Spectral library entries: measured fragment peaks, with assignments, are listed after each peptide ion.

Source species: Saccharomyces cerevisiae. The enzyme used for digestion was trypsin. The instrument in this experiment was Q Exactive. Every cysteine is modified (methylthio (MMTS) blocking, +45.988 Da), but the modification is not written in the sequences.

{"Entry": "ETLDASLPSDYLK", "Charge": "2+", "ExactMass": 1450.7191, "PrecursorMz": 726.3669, "masses": [110.072, 120.081, 129.102, 130.086, 136.075, 140.070, 143.118, 147.112, 158.081, 167.081, 171.112, 173.128, 183.113, 183.148, 185.092, 187.144, 195.076, 197.128, 199.180, 201.123, 203.102, 213.086, 215.138, 227.176, 229.118, 231.097, 254.150, 256.091, 260.197, 272.159, 280.165, 298.177, 300.118, 308.160, 326.170, 330.166, 369.175, 383.193, 395.192, 413.204, 423.259, 430.265, 435.186, 441.198, 463.181, 501.301, 512.232, 538.287, 548.270, 576.264, 581.259, 599.265, 614.390, 709.436, 722.371, 775.923, 824.525, 835.454, 922.485, 952.457, 993.523, 1057.620, 1108.551, 1221.639], "heights": [7, 9, 13, 6, 8, 12, 15, 13, 5, 6, 8, 6, 5, 7, 17, 21, 9, 5, 11, 8, 13, 30, 14, 6, 16, 15, 17, 6, 5, 8, 8, 6, 13, 13, 19, 6, 5, 6, 13, 7, 10, 21, 9, 27, 17, 8, 8, 5, 9, 15, 7, 7, 6, 12, 100, 12, 9, 22, 37, 10, 24, 6, 26, 10], "label": ["", "", "y1-H2O", "y1-NH3", "Y immonium", "", "", "y1", "", "PS-H2O internal", "", "SL-CO internal", "SL-H2O internal", "", "PS internal", "TL-CO internal", "", "TL-H2O internal", "", "SL internal", "a2", "b2-H2O", "TL internal", "", "LD internal", "b2", "ASL-H2O internal", "", "y2", "ASL internal", "SLP-H2O internal", "SLP internal", "PSD internal", "", "b3-H2O", "TLD internal", "", "", "", "LPSD internal", "y3", "", "", "b4-H2O", "PSDY internal", "", "b5-H2O", "y4", "", "PSDYL internal", "", "b6-H2O", "", "", "y6", "", "", "y7", "y8", "", "y9", "", "y10", "y11"]}
Confidence: confident, 99%

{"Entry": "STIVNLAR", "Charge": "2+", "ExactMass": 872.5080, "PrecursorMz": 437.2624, "masses": [69.071, 70.066, 72.082, 74.061, 84.045, 84.082, 86.097, 100.077, 102.056, 110.072, 116.071, 120.081, 129.103, 130.087, 136.076, 138.067, 143.082, 143.118, 147.113, 155.093, 161.092, 171.113, 171.150, 173.092, 173.129, 175.120, 183.113, 185.165, 187.144, 189.087, 199.181, 201.124, 204.135, 209.140, 213.160, 221.103, 227.176, 237.135, 246.182, 249.099, 254.151, 258.146, 265.130, 267.109, 270.157, 272.168, 276.158, 284.162, 290.162, 295.104, 320.174, 325.225, 336.167, 348.168, 366.178, 460.275, 472.290, 473.284, 504.281, 535.269, 572.353, 583.323, 648.359, 685.436], "heights": [3, 9, 75, 4, 5, 13, 100, 4, 3, 42, 6, 9, 18, 7, 7, 5, 5, 17, 15, 4, 6, 15, 7, 5, 9, 8, 4, 8, 5, 9, 17, 15, 4, 20, 4, 9, 5, 7, 4, 35, 8, 4, 5, 60, 9, 4, 3, 8, 3, 4, 5, 4, 22, 26, 70, 6, 4, 18, 3, 4, 26, 4, 10, 12], "label": ["", "", "V immonium", "T immonium", "", "", "L/I immonium", "", "", "", "", "", "", "", "", "", "", "", "", "", "a2", "", "", "", "", "y1", "", "", "", "b2", "", "", "", "", "", "", "", "", "", "", "", "", "", "", "", "", "", "b3-H2O", "", "", "", "", "", "", "", "", "", "y4", "", "", "y5", "", "", "y6"]}
Confidence: confident, 98%

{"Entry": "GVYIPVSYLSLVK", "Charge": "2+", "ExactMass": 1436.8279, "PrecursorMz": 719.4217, "masses": [102.055, 110.071, 120.081, 129.102, 130.086, 136.076, 143.118, 147.113, 157.097, 169.133, 171.113, 175.119, 197.128, 201.086, 201.123, 211.144, 215.138, 228.134, 229.117, 243.133, 246.181, 249.159, 251.102, 254.150, 274.188, 275.139, 277.154, 284.160, 286.139, 320.160, 403.229, 405.249, 429.211, 446.297, 447.223, 475.226, 503.301, 532.310, 546.292, 559.318, 559.384, 560.308, 611.317, 622.298, 629.330, 646.351, 647.342, 722.446, 732.421, 742.411, 759.350, 760.432, 809.479, 830.386, 859.488, 866.438, 908.539, 995.472, 1005.596, 1118.677, 1124.529, 1165.489, 1195.556, 1328.544], "heights": [2, 2, 8, 13, 3, 100, 14, 4, 8, 8, 8, 5, 8, 5, 4, 2, 7, 5, 2, 4, 2, 16, 2, 2, 3, 13, 2, 5, 4, 59, 2, 4, 2, 9, 3, 2, 6, 2, 3, 2, 2, 5, 5, 3, 5, 7, 5, 3, 2, 6, 4, 4, 13, 6, 4, 10, 4, 5, 68, 4, 3, 4, 4, 2], "label": ["", "", "", "a2", "y1-NH3", "Y immonium", "", "y1", "b2", "PV-CO internal", "", "", "PV internal", "", "LS internal", "IP internal", "", "", "", "", "y2", "YI-CO internal", "SY internal", "", "", "", "YI internal", "PVS internal", "", "b3", "", "", "", "y4", "PVSY internal", "", "y9++", "", "", "", "y5", "PVSYL internal", "", "", "", "", "PVSYLS internal", "y6", "", "", "", "", "y7", "", "", "", "y8", "", "y9", "y10", "", "", "", ""]}
Confidence: confident, 99%

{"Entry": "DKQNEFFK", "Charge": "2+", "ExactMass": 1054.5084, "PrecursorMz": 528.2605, "masses": [74.060, 84.045, 84.081, 86.097, 88.040, 101.071, 110.071, 120.081, 129.102, 130.086, 133.060, 136.075, 139.086, 147.112, 157.096, 157.133, 169.133, 173.128, 175.119, 184.107, 185.128, 199.179, 201.123, 209.091, 215.138, 226.118, 227.101, 227.175, 242.148, 244.091, 244.127, 267.143, 272.168, 294.180, 337.151, 341.108, 354.175, 355.124, 359.202, 372.188, 391.160, 406.204, 431.236, 441.246, 470.745, 472.290, 475.736, 506.334, 519.258, 519.746, 570.289, 586.327, 603.306, 617.361, 684.336, 700.360, 701.358, 794.377, 795.364, 811.392, 812.389, 829.412, 872.438, 942.496], "heights": [8, 9, 44, 100, 5, 11, 7, 44, 91, 21, 3, 4, 3, 49, 3, 4, 4, 3, 13, 3, 3, 32, 3, 15, 3, 24, 4, 8, 3, 7, 14, 3, 3, 16, 4, 3, 4, 4, 16, 4, 4, 4, 3, 9, 9, 3, 4, 3, 3, 3, 3, 13, 5, 3, 18, 15, 17, 10, 24, 3, 35, 40, 4, 4], "label": ["", "E-H2O immonium", "K-NH3 immonium", "", "a1", "Q immonium", "", "F immonium", "y1-H2O", "y1-NH3", "", "", "", "y1", "", "", "", "", "", "", "", "", "", "", "", "b2-H2O", "b2-NH3", "", "", "", "b2", "", "", "y2", "", "", "b3-H2O", "", "", "b3", "NEF internal", "", "", "y3", "y7++", "", "", "", "p-H2O++", "p-NH3++", "y4", "", "", "", "y5", "", "", "y6-H2O", "y6-NH3", "", "y6", "", "", ""]}
Confidence: confident, 99%

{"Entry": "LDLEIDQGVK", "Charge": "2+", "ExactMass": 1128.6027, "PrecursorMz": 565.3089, "masses": [84.045, 84.081, 86.097, 87.056, 101.071, 102.055, 110.071, 120.080, 129.066, 129.102, 130.085, 136.075, 147.112, 155.044, 157.097, 157.133, 159.077, 159.091, 169.133, 173.128, 175.119, 183.112, 185.128, 187.143, 197.127, 199.180, 201.123, 215.138, 219.115, 229.117, 243.133, 243.157, 244.163, 249.161, 254.149, 261.125, 267.148, 283.142, 296.196, 303.202, 332.162, 342.202, 358.158, 381.215, 413.248, 414.235, 419.241, 431.261, 471.242, 546.286, 569.307, 585.301, 649.324, 659.368, 699.339, 770.405, 788.410, 798.414, 821.378, 834.431, 881.444, 901.495, 945.429, 1016.515], "heights": [7, 16, 100, 5, 2, 2, 7, 22, 1, 18, 6, 17, 12, 2, 1, 19, 1, 6, 1, 5, 5, 10, 2, 9, 2, 2, 20, 11, 2, 21, 10, 1, 3, 1, 2, 1, 5, 6, 2, 5, 2, 5, 2, 2, 2, 5, 2, 13, 2, 12, 2, 3, 2, 24, 2, 2, 19, 4, 6, 2, 5, 16, 2, 13], "label": ["E-H2O immonium", "K-NH3 immonium", "L/I immonium", "", "Q immonium", "E immonium", "", "", "", "y1-H2O", "y1-NH3", "", "y1", "", "GV internal", "", "", "", "", "", "", "", "", "", "", "", "a2", "LE-CO internal", "", "b2", "LE internal", "", "", "", "", "", "", "", "", "y3", "", "b3", "DLE internal", "", "y4-H2O", "y4-NH3", "", "y4", "b4", "y5", "", "", "", "y6", "", "y7-H2O", "y7", "", "", "", "", "y8", "", "y9"]}
Confidence: confident, 99%